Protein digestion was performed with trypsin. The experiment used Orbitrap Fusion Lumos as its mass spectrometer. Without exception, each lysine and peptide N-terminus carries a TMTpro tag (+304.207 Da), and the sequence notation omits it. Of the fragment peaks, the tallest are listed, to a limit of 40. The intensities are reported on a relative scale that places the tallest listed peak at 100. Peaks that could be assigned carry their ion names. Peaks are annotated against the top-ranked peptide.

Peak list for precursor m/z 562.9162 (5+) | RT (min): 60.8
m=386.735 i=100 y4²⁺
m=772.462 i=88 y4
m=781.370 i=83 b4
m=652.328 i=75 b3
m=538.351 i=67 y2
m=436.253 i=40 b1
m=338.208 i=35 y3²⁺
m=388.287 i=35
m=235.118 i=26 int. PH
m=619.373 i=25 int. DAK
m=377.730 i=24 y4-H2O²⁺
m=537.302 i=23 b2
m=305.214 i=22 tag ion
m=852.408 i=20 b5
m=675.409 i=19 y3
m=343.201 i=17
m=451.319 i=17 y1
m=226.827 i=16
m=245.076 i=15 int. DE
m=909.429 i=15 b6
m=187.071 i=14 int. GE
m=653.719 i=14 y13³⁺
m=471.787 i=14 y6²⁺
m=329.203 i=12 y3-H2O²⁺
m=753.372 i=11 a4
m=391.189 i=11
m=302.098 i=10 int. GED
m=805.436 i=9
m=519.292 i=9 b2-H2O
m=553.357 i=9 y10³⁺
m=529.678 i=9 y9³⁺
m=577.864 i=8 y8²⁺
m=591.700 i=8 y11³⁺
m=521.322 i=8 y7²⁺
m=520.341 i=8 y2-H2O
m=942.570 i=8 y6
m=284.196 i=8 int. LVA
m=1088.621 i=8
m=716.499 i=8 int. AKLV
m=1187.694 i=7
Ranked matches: {"MTDEAGEDAKLVAVPHSK": "99%"}
Molecular formula: C104[13C]21H207N25[15N]6O38S
Error: -0.7 ppm
Cleavages seen: 16 of 17
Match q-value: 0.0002
Observed mass: 2809.545 Da